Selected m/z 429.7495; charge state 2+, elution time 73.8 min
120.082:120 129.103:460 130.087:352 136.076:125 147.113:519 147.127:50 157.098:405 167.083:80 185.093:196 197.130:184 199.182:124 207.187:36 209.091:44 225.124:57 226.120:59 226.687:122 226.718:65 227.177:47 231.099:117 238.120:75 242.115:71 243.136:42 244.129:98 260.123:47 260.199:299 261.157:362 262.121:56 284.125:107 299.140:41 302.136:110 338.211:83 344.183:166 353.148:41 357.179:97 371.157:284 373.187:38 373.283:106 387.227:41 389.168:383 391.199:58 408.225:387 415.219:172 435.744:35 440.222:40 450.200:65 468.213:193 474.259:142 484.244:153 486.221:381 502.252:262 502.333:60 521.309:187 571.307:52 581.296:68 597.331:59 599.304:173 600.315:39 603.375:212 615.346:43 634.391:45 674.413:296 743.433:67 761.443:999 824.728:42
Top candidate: PSATEIIK
Estimated confidence: secure, 99%
Modified residues: none | Elemental formula: C38H67N9O13 | Calculated monoisotopic mass: 857.4858 Da | Intensity explained: 65% | Protein match: Nucleolar RNA helicase 2 (DDX21, Q9NR30) | Residues: 566-573 | Taxon: Homo sapiens | Measured neutral mass: 857.484 Da | Cleavage: one end was not made by the enzyme | Residues the ladder does not order: none
Ion assignments:
120.082 120 unassigned
129.103 460 y1-H2O
130.087 352 y1-NH3
136.076 125 unassigned
147.113 519 y1
147.127 50 unassigned
157.098 405 a2
167.083 80 b2-H2O
185.093 196 b2
197.130 184 unassigned
199.182 124 int II-CO
207.187 36 unassigned
209.091 44 unassigned
225.124 57 int EI-H2O
226.120 59 unassigned
226.687 122 unassigned
226.718 65 unassigned
227.177 47 int II
231.099 117 int TE
238.120 75 b3-H2O
242.115 71 int SAT-H2O
243.136 42 int EI
244.129 98 unassigned
260.123 47 int SAT
260.199 299 y2
261.157 362 unassigned
262.121 56 unassigned
284.125 107 int ATE-H2O
299.140 41 unassigned
302.136 110 int ATE
338.211 83 unassigned
344.183 166 int TEI
353.148 41 unassigned
357.179 97 b4
371.157 284 unassigned
373.187 38 unassigned
373.283 106 y3
387.227 41 unassigned
389.168 383 int SATE
391.199 58 unassigned
408.225 387 unassigned
415.219 172 int ATEI
435.744 35 unassigned
440.222 40 unassigned
450.200 65 unassigned
468.213 193 b5-H2O
474.259 142 unassigned
484.244 153 unassigned
486.221 381 b5
502.252 262 unassigned
502.333 60 y4
521.309 187 unassigned
571.307 52 unassigned
581.296 68 b6-H2O
597.331 59 unassigned
599.304 173 b6
600.315 39 unassigned
603.375 212 y5
615.346 43 unassigned
634.391 45 unassigned
674.413 296 y6
743.433 67 y7-H2O
761.443 999 y7
824.728 42 unassigned

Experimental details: The analysed material came from Homo sapiens. For digestion, trypsin was used. Spectra were acquired by HCD fragmentation; the instrument was Orbitrap Exploris 480.